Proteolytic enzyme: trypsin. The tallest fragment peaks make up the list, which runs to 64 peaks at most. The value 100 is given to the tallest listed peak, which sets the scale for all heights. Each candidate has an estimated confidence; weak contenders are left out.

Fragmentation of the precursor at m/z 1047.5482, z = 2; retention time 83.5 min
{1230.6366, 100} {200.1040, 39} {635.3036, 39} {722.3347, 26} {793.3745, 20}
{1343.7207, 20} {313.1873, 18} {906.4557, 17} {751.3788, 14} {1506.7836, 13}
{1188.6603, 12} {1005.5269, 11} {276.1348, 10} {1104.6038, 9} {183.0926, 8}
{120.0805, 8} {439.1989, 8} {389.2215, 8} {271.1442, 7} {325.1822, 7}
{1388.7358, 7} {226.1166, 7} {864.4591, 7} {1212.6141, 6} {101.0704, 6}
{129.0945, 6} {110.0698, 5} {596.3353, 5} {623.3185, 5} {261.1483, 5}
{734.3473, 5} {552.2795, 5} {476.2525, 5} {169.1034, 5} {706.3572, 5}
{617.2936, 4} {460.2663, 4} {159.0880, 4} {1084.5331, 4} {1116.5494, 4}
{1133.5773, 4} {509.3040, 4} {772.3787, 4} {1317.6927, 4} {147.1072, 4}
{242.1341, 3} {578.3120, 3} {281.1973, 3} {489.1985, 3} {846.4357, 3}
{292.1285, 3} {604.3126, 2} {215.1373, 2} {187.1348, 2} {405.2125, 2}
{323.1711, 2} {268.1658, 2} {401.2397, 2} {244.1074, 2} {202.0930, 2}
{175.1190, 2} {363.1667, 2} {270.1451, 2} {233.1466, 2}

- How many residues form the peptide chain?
  Number of residues: 18.

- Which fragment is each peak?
  1230.6366  y11
200.1040  b2
635.3036  y5
722.3347  y6
793.3745  y7
1343.7207  y12
313.1873  b3
906.4557  y8
751.3788  b6
1506.7836  y13
1005.5269  y9
276.1348  int(FQ)
120.0805  immonium F
439.1989  int(FQY)
389.2215  int(QIF)
226.1166  int(PQ)
864.4591  b7
1212.6141  y11-H2O
101.0704  immonium Q
734.3473  b6-NH3
552.2795  int(IFQY)
617.2936  y5-H2O
1116.5494  y10-NH3
1133.5773  y10
489.1985  int(PFED)
292.1285  int(QY)
405.2125  int(QYL)

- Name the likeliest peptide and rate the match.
  #1 AQIFQYLPQVLASPFEDK (high, 99%)